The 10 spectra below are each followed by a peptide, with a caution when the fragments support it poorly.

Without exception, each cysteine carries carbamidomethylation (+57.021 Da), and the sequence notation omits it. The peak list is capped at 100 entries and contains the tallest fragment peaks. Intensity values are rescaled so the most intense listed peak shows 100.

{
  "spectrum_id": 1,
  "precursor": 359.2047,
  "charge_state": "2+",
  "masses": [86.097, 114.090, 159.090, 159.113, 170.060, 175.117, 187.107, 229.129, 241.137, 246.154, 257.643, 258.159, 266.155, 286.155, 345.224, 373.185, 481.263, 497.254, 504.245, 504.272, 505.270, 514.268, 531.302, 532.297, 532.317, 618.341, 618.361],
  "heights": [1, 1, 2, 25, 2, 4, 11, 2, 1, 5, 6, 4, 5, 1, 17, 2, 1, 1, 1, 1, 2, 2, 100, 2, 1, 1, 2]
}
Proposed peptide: LGFPGAR
Match confidence: strong
Labelled peaks:
175.117 → y1
246.154 → y2
229.129 → y2-17
286.155 → y3-17
86.097 → imm L/I

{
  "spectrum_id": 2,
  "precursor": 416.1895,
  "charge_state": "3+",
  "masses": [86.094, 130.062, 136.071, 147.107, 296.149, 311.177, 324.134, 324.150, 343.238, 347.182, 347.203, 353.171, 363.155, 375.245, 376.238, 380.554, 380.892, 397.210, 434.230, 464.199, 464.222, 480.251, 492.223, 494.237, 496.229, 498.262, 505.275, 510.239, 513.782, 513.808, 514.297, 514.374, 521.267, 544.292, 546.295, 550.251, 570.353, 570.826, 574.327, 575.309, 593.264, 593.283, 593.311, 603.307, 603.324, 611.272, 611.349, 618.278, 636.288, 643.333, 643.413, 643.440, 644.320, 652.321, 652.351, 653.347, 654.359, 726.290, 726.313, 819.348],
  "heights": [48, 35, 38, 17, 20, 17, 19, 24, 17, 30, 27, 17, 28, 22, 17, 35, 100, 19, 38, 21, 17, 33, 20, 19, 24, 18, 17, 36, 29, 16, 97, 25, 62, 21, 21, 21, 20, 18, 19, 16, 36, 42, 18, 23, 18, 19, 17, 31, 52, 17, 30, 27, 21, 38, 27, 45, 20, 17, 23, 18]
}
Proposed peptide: HWWTDSSAEK
Match confidence: strong
Labelled peaks:
434.230 → y4
521.267 → y5
636.288 → y6
324.150 → b2
611.272 → b4
726.290 → b5
618.278 → y6-18
492.223 → b3-18
593.264 → b4-18
296.149 → a2

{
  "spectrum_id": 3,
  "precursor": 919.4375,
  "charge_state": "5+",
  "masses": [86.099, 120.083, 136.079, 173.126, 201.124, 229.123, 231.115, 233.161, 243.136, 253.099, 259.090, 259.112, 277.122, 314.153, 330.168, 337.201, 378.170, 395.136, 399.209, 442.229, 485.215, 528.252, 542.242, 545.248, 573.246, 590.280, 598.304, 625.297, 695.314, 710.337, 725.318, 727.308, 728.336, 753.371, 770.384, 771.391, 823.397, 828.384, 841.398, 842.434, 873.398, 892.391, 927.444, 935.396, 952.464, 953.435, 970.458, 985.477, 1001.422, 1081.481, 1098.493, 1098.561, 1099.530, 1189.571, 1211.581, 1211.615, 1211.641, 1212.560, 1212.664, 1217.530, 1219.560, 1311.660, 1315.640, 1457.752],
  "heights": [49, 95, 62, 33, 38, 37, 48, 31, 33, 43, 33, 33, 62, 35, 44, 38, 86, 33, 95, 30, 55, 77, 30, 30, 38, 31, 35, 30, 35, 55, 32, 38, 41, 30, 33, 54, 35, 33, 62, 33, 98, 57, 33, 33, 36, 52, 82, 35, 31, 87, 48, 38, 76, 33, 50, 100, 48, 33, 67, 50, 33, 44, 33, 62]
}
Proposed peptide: ANQDSGPGLSLEEFIAFEHPEEVDYMTEFVIQEALEEHDK
Match confidence: weak
Labelled peaks:
841.398 → y7
970.458 → y8
1098.493 → y9
1211.581 → y10
1457.752 → y12
727.308 → b8
823.397 → y7-18
953.435 → y8-17
1081.481 → y9-17
330.168 → internal SLE
442.229 → internal IQEA
485.215 → internal AFEH
86.099 → imm L/I
120.083 → imm F
136.079 → imm Y

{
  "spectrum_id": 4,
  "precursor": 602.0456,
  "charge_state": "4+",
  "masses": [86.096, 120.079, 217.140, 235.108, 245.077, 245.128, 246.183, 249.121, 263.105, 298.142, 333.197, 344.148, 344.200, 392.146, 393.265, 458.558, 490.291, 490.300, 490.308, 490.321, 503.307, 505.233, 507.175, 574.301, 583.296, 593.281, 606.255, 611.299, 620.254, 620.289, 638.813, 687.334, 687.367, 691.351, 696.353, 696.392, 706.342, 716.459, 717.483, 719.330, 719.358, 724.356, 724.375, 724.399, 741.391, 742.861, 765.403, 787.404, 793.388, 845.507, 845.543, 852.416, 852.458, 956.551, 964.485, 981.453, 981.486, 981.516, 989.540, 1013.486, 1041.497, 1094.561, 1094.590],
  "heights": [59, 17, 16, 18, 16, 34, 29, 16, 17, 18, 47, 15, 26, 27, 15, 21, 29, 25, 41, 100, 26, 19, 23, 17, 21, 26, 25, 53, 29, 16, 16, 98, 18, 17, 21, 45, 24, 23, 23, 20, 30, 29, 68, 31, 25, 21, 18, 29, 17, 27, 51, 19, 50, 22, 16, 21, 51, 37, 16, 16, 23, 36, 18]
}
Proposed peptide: IDFEDVIAEPEGTHSFDGIWK
Match confidence: strong
Labelled peaks:
333.197 → y2
503.307 → y4
765.403 → y6
852.416 → y7
638.813 → y11(2+)
687.334 → y12(2+)
458.558 → y12(3+)
505.233 → b4
620.254 → b5
719.330 → b6
742.861 → y13-18(2+)
298.142 → internal AEP
344.148 → internal EDV
392.146 → internal DFE
507.175 → internal DFED
86.096 → imm L/I
120.079 → imm F

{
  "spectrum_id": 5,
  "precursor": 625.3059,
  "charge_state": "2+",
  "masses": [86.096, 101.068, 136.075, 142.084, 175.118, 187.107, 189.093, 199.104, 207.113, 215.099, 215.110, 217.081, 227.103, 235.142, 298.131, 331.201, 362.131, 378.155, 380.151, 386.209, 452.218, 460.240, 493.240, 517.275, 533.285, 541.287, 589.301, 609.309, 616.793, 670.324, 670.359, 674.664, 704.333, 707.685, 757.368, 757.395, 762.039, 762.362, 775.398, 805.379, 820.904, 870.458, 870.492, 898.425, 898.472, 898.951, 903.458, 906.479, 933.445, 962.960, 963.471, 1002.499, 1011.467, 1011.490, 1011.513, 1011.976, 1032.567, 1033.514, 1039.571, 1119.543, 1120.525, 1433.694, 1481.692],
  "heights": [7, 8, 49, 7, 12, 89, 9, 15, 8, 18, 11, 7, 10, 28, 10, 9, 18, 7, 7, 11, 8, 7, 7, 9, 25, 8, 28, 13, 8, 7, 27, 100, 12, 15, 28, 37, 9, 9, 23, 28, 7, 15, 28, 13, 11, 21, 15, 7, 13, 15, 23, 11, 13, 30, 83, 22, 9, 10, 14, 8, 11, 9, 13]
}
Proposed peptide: DTYLSHFNPR
Match confidence: very strong
Labelled peaks:
175.118 → y1
386.209 → y3
533.285 → y4
757.368 → y6
870.458 → y7
1033.514 → y8
517.275 → y8(2+)
217.081 → b2
380.151 → b3
362.131 → b3-18
616.793 → parent-17(2+)
86.096 → imm L/I
136.075 → imm Y

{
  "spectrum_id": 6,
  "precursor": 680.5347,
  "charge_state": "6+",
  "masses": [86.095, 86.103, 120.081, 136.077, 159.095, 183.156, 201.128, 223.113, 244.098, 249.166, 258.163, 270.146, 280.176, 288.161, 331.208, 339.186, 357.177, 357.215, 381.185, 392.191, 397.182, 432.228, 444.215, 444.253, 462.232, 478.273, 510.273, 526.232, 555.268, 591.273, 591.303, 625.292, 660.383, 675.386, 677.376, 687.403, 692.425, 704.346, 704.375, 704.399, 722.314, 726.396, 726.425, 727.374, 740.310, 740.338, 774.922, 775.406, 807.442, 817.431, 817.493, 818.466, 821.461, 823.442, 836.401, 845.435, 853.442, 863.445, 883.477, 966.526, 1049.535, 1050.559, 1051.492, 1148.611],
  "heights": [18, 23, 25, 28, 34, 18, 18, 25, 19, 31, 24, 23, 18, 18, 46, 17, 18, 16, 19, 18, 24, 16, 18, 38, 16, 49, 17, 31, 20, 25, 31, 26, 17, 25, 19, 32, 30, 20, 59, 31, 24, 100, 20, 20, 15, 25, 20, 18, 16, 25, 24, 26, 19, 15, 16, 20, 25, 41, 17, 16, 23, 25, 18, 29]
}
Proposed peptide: DKAEFILPNGQEVDLPISYLTSVSSLIVWHPANPAEK
Match confidence: weak
Labelled peaks:
444.253 → y4
726.396 → y7
863.445 → y8
432.228 → y8(2+)
1049.535 → y9
1148.611 → y10
774.922 → y14(2+)
444.215 → b4
591.273 → b5
704.375 → b6
845.435 → y8-18
966.526 → y18-17(2+)
270.146 → internal TSV-18
288.161 → internal TSV
526.232 → internal PNGQE
86.095 → imm L/I
120.081 → imm F
136.077 → imm Y
159.095 → imm W

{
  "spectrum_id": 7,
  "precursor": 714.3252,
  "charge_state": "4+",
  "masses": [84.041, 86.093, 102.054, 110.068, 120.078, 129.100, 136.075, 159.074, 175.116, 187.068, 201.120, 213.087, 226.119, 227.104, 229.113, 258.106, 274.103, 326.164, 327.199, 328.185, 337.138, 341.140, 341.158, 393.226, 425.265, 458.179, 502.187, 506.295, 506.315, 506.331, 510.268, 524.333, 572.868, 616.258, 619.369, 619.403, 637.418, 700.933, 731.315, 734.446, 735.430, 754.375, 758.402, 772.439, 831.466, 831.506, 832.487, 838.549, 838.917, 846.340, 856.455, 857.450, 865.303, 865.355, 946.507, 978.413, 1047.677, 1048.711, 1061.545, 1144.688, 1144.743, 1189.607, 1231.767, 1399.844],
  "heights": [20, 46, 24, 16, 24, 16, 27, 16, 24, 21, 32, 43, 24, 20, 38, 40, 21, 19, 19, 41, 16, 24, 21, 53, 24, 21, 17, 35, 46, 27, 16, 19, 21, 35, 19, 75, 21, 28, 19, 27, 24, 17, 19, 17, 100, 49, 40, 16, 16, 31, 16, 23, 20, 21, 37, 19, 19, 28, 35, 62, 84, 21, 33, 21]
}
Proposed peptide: DAAAEYDELAEPQDFQDDPDIIAFR
Match confidence: strong
Labelled peaks:
175.116 → y1
393.226 → y3
506.315 → y4
619.403 → y5
831.466 → y7
946.507 → y8
1061.545 → y9
1189.607 → y10
838.917 → y14(2+)
187.068 → b2
258.106 → b3
978.413 → b9
159.074 → a2
102.054 → imm E
120.078 → imm F
136.075 → imm Y

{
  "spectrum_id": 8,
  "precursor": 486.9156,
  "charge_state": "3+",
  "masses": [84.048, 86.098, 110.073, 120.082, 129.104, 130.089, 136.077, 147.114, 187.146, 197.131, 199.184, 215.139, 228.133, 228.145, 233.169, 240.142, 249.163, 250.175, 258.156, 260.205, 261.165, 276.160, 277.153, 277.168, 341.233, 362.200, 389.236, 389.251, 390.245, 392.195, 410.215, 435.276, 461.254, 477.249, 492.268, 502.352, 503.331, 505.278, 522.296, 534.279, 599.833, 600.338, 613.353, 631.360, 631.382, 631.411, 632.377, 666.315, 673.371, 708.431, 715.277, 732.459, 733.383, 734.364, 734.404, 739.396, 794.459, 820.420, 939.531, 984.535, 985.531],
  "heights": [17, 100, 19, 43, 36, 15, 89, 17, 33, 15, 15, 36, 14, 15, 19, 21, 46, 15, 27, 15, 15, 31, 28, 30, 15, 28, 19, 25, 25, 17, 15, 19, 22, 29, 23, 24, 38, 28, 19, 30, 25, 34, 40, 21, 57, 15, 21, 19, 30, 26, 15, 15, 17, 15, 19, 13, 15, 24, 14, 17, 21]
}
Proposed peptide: IYIDCYEIIEK
Match confidence: very strong
Labelled peaks:
147.114 → y1
276.160 → y2
389.236 → y3
631.360 → y5
277.153 → b2
390.245 → b3
613.353 → y5-18
249.163 → a2
86.098 → imm L/I
136.077 → imm Y

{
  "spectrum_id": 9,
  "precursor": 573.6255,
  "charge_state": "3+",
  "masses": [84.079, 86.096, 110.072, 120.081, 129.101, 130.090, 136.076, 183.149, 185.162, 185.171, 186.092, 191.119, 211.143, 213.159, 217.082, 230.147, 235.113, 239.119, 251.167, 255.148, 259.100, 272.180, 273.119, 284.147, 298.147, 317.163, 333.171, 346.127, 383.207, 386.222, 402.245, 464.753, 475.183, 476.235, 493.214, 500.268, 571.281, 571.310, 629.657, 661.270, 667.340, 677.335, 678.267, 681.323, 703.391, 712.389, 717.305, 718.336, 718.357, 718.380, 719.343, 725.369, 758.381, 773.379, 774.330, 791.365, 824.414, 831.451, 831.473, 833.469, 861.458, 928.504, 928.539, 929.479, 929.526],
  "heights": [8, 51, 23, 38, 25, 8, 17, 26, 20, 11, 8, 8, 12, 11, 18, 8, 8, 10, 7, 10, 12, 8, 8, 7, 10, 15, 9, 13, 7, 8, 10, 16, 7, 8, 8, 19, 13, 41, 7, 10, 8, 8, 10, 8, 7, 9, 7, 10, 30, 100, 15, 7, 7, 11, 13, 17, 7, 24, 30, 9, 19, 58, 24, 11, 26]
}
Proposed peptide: ANSEEFIPIFANNPR
Match confidence: very strong
Labelled peaks:
386.222 → y3
718.357 → y6
831.451 → y7
928.504 → y8
464.753 → y8(2+)
824.414 → y14(2+)
273.119 → b3
678.267 → b6
791.365 → b7
255.148 → y2-17
758.381 → y13-18(2+)
774.330 → b7-17
346.127 → internal SEE
86.096 → imm L/I
120.081 → imm F

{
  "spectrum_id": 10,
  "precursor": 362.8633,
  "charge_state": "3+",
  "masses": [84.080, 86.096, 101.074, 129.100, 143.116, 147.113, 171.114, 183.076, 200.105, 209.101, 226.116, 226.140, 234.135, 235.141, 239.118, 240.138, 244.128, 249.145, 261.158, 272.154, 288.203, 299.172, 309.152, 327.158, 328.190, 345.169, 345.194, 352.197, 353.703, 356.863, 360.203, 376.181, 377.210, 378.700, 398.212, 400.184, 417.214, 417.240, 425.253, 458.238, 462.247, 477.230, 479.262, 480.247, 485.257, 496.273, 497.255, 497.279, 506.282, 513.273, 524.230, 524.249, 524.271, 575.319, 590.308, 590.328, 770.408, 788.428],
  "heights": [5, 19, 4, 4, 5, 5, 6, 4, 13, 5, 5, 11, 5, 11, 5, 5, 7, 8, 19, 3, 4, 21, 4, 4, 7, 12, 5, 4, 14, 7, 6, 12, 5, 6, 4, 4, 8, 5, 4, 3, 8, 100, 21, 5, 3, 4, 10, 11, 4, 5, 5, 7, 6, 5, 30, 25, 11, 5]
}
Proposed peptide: VAQPTITDNK
Match confidence: very strong
Labelled peaks:
147.113 → y1
261.158 → y2
376.181 → y3
477.230 → y4
239.118 → y4(2+)
590.308 → y5
788.428 → y7
171.114 → b2
299.172 → b3
497.279 → b5
244.128 → y2-17
770.408 → y7-18
485.257 → y9-18(2+)
479.262 → b5-18
480.247 → b5-17
143.116 → a2
356.863 → parent-18(3+)
200.105 → internal AQ
84.080 → imm K-17
86.096 → imm L/I

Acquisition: Sample source (organism): Homo sapiens. Protein cleavage by trypsin. Instrument | TripleTOF 5600.